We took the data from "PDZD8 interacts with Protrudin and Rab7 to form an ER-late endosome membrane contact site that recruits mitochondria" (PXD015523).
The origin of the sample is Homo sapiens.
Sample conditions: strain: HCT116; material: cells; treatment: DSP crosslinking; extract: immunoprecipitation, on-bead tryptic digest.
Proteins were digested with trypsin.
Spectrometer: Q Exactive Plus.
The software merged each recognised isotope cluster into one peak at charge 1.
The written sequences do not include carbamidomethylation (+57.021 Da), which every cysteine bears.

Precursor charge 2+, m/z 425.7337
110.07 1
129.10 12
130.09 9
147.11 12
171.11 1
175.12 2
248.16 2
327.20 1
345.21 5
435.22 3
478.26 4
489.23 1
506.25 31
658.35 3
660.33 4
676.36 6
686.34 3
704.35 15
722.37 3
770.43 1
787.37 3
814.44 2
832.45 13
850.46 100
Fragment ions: 850.46 -> precursor, 506.25 -> b4, 704.35 -> b6, 147.11 -> y1, 129.10 -> y1-18, 130.09 -> y1-17, 676.36 -> a6, 345.21 -> y3, 478.26 -> a4, 686.34 -> b6-18, 435.22 -> b3, 248.16 -> y2, 489.23 -> b4-17, 327.20 -> y3-18
What it could be:
  RMFAPTK 0.98
PTMs: none
Elemental formula: C38H63N11O9S
Theoretical neutral mass: 849.4531 Da
Backbone bonds with an ion: 4 of 6
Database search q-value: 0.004
From protein: Large ribosomal subunit protein uL4 (RPL4, P36578)
Precursor neutral mass: 849.453 Da
Order taken from the database: R1-F3